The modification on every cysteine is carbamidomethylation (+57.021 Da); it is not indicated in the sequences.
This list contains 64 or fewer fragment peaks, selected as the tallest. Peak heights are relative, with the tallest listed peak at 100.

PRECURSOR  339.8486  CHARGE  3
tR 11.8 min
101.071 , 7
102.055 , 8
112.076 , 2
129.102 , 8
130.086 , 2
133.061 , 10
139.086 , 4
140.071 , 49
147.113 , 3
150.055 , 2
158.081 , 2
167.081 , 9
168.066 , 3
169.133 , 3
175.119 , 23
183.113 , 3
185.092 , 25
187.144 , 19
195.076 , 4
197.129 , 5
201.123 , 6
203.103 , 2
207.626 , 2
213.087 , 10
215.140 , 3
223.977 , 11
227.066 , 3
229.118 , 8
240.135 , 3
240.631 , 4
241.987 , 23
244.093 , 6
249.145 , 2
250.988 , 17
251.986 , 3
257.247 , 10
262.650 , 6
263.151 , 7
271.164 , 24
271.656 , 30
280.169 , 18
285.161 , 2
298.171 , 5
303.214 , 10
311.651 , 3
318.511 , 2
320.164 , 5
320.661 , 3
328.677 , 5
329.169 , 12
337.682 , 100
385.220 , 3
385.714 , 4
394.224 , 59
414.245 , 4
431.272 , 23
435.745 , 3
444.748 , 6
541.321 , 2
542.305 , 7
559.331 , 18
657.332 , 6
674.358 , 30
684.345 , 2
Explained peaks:
m/z 175.12: y1 +R
m/z 303.21: y2 +K
m/z 431.27: y3 +Q
m/z 559.33: y4 +Q
m/z 280.17: y4++
m/z 674.36: y5 +D
m/z 337.68: y5++
m/z 394.22: y6++ +L
m/z 263.15: y6+++
m/z 444.75: y7++ +T
m/z 414.25: y3-NH3
m/z 207.63: y3-NH3++
m/z 541.32: y4-H2O
m/z 542.31: y4-NH3
m/z 271.66: y4-NH3++
m/z 657.33: y5-NH3
m/z 328.68: y5-H2O++
m/z 329.17: y5-NH3++
m/z 385.22: y6-H2O++
m/z 385.71: y6-NH3++
m/z 435.75: y7-H2O++
m/z 213.09: b2-H2O
m/z 102.06: a1
m/z 203.10: a2
m/z 187.14: internal TL-CO
m/z 197.13: internal TL-H2O
m/z 201.12: internal LD-CO
m/z 215.14: internal TL
m/z 229.12: internal LD
m/z 244.09: internal DQ
m/z 101.07: immonium Q
Top candidate: ETLDQQKR (prob. 0.99)
Modifications: none
Formula: C41H72N14O16
Calculated mass: 1016.5251 Da
Intensity explained: 64%
Bond coverage: 7 of 7
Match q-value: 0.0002
From protein: Coatomer subunit alpha (Copa, Q8CIE6)
Protein positions: 1076-1083
Organism: Mus musculus

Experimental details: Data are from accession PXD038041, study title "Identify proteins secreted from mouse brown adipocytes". The material is from Mus musculus. Protein cleavage by trypsin. Acquired on Q Exactive.